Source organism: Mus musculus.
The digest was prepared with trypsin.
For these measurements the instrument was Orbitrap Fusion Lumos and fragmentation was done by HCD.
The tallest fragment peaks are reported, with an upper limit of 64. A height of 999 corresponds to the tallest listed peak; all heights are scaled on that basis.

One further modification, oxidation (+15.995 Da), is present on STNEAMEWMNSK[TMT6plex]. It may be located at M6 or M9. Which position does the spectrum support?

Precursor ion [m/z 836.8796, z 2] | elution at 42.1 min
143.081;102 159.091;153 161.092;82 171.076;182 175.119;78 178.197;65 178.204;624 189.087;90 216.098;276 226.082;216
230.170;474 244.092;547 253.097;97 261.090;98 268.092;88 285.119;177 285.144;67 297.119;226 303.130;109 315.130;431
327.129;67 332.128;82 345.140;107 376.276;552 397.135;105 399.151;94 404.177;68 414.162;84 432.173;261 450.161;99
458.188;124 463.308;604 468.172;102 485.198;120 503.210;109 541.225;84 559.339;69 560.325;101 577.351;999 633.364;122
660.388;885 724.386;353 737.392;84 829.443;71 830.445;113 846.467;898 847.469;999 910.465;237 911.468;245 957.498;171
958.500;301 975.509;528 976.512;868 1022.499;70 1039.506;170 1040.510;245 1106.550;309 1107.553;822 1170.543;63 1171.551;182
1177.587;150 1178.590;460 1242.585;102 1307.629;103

The ions y4 at 724.386, y5 at 910.465 and y6 at 1039.506 fit M9 and not M6. Site assignment: M9 (STNEAMEWM[Oxidation]NSK[TMT6plex]).

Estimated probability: 0.99
Marked peaks: y1 = 376.28; y2 = 463.31; y3 = 577.35; y4 = 724.39; y5 = 910.47; y6 = 1039.51; y7 = 1170.54; b2 = 189.09; b3 = 303.13; b4 = 432.17; b5 = 503.21; y3-H2O = 559.34; y3-NH3 = 560.33; y4-CH4SO = 660.39; y5-CH4SO = 846.47; y6-CH4SO = 975.51; y7-CH4SO = 1106.55; y8-CH4SO = 1177.59; b2-H2O = 171.08; b3-H2O = 285.12; b4-H2O = 414.16; b5-H2O = 485.20; a2 = 161.09; a4 = 404.18; int NEA-H2O = 297.12; int NEA = 315.13; int TNE-H2O = 327.13; int EAM = 332.13; int TNE = 345.14; imm W = 159.09; whole tag = 230.17; y5 isotope = 911.47